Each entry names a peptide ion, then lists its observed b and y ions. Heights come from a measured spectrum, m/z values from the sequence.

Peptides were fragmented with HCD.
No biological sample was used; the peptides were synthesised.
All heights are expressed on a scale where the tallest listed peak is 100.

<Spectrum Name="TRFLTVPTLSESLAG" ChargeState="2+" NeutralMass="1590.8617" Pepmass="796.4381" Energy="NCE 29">
<mz_values>147.0764 258.1561 260.1605 347.1925 408.2423 458.7662 515.3082 518.3085 558.8242 563.2672 619.3562 623.3455 666.8615 718.4246 723.4036 758.9221 815.4774 874.4517 916.5251 1029.6091 1116.6411 1245.6837 1332.7158 1445.7998</mz_values>
<intensity_values>7 2 4 2 1 4 8 6 9 1 9 6 14 100 2 3 1 15 14 26 8 9 27 2</intensity_values>
<label>"y2" "b2" "y3" "y4" "b7++" "b8++" "b9++" "b4" "b10++" "y6" "b5" "b11++" "b12++" "b6" "b13++" "b14++" "b7" "y9" "b8" "b9" "b10" "b11" "b12" "b13"</label>
</Spectrum>

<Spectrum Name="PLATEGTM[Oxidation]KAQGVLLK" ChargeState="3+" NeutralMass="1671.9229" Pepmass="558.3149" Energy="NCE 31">
<mz_values>147.1128 211.1441 260.1969 282.1812 373.2809 383.2289 502.3021 512.2715 529.3708 569.2930 581.3367 601.2977 645.8579 650.8319 657.4294 696.3818 707.3740 728.4665 731.9003 788.4424 817.3760 856.5615 1161.6660</mz_values>
<intensity_values>25 46 18 15 10 3 3 4 9 2 15 3 10 6 8 30 3 20 100 37 3 7 1</intensity_values>
<label>"y1" "b2" "y2" "b3" "y3" "b4" "y9++" "b5" "y5" "b6" "y11++" "b12++" "y12++" "b13++" "y6" "y13++" "b14++" "y7" "y14++" "y15++" "b8" "y8" "y11"</label>
</Spectrum>

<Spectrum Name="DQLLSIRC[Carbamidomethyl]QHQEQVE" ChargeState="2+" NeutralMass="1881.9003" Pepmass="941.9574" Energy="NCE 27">
<mz_values>148.0604 244.0928 247.1288 357.1768 375.1874 470.2609 504.2300 557.2930 626.3168 632.2886 690.3461 707.3306 754.8674 763.8726 769.3475 818.8967 820.4147 826.4781 868.4308 884.4440 986.5088 1057.4368 1114.5674 1213.5378 1251.6262 1326.6219 1379.6848 1413.6539</mz_values>
<intensity_values>3 19 3 24 3 4 4 1 7 5 23 3 38 8 8 100 5 5 76 17 2 1 10 5 13 1 4 5</intensity_values>
<label>"y1" "b2" "y2" "b3" "y3" "b4" "y4" "b5" "b10++" "y5" "b11++" "y11++" "b12++" "y12++" "y6" "b13++" "y13++" "b7" "b14++" "y14++" "b8" "y8" "b9" "y9" "b10" "y10" "b11" "y11"</label>
</Spectrum>

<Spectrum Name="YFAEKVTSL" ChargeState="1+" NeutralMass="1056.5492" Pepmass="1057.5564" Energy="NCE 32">
<mz_values>311.1390 320.1816 382.1761 511.2187 547.3450 639.3137 676.3876 738.3821 747.4247 839.4298 926.4618</mz_values>
<intensity_values>51 3 48 50 20 27 9 100 6 30 10</intensity_values>
<label>"b2" "y3" "b3" "b4" "y5" "b5" "y6" "b6" "y7" "b7" "b8"</label>
</Spectrum>

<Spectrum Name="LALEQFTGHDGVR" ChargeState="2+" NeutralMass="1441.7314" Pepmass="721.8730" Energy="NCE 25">
<mz_values>175.1190 185.1284 274.1874 298.2125 331.2088 371.1855 427.2551 444.7198 446.2358 508.7491 555.3137 573.2703 583.2947 629.8124 640.3162 665.3309 702.3821 741.3638 803.4298 860.4512 888.4323 997.5101 1016.4908 1112.5371 1145.5334 1169.5586 1258.6174 1268.6270 1329.6545</mz_values>
<intensity_values>15 37 2 25 39 11 20 2 16 15 12 37 15 100 43 37 9 66 4 2 62 4 45 13 28 1 10 5 1</intensity_values>
<label>"y1" "b2" "y2" "b3" "y3" "y7++" "b4" "y8++" "y4" "y9++" "b5" "y10++" "y5" "y11++" "y6" "y12++" "b6" "y7" "b7" "b8" "y8" "b9" "y9" "b10" "y10" "b11" "y11" "b12" "y12"</label>
</Spectrum>